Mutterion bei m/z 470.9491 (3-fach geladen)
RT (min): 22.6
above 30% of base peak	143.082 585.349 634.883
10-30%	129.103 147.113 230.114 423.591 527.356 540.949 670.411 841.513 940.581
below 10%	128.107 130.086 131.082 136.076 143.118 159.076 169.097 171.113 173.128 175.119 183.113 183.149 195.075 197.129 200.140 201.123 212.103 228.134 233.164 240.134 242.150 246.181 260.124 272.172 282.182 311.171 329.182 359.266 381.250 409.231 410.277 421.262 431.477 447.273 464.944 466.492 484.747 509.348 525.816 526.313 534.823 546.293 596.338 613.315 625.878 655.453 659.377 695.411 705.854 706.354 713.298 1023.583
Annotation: y1 (147.113), y2 (246.181), y3 (359.266), y5 (527.356), y6 (655.453), y8 (841.513), y8 2+ (421.262), y9 (940.581), y10 2+ (534.823), y11 2+ (585.349), y12 2+ (634.883), y12 3+ (423.591), y13 3+ (447.273), b2 (143.082), b3 (242.150), y1-H2O (129.103), y1-NH3 (130.086), y10-H2O 2+ (525.816), y10-NH3 2+ (526.313), y12-H2O 2+ (625.878), p-H2O 3+ (464.944), int. AV-CO (143.118), int. PA (169.097), int. AV (171.113), int. VT-CO (173.128), int. VT-H2O (183.113), int. QV-CO (200.140), int. VT (201.123), int. TQ-H2O (212.103), int. QV (228.134), int. TQ (230.114), int. PAL (282.182), int. VTQ-H2O (311.171), int. VTQ (329.182), int. PALV (381.250), int. KPAL (410.277)
Sequence: AAVTQVGEKPALVK, 0.99
PTMs: none
Intensity explained: 79%
Backbone bonds with an ion: 11 of 13
Species: Dictyostelium discoideum
Measured neutral mass: 1409.825 Da

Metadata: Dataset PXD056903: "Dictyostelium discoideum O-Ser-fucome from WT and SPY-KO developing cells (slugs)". The material is from Dictyostelium discoideum. The sample: strain: AX3; genotype: wild type; treatment: immunoprecipitation with anti-O-Ser-fucose antibody; extract: anti-FOS immunoprecipitate. Digestion protease: trypsin. Measured on Q Exactive Plus (HCD).